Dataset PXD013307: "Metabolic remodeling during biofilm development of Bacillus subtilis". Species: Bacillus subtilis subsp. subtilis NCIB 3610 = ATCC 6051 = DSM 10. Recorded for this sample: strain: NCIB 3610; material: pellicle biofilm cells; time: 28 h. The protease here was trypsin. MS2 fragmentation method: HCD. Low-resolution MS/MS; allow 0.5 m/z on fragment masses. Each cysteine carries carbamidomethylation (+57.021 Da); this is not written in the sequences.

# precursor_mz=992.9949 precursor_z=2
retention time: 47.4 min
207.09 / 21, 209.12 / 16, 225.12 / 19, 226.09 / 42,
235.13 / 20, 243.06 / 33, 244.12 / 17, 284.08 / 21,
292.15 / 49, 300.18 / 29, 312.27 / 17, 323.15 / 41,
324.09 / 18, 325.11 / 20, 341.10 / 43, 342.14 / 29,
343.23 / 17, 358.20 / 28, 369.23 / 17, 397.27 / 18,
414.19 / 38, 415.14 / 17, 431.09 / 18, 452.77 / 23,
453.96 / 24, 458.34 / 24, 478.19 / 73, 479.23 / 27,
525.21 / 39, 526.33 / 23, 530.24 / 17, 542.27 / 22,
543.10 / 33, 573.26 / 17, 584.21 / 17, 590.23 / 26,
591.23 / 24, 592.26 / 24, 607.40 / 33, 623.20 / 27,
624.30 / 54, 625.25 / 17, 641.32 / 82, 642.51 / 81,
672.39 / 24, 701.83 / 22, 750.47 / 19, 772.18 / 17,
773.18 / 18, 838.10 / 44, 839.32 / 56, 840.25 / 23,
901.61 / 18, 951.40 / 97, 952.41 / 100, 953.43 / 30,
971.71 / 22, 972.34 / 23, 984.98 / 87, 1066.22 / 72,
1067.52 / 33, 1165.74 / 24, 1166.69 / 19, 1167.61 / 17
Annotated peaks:
y4 478.19
y9 951.40
y10 1066.22
b3 300.18
b4 414.19
b5 542.27
b6 641.32
b7 772.18
b4-NH3 397.27
b5-NH3 525.21
b6-H2O 623.20
b6-NH3 624.30
y5 or y11^2 607.40
y4+i 479.23
b6-NH3+i 625.25
Peptide call: ALDNKVMFDGSSIEGFVR
Chance of being right: 99%
PTMs: none | Chemical formula: C87H137N23O28S | Monoisotopic mass: 1983.9724 Da | Share of listed intensity explained: 31% | Organism: Bacillus subtilis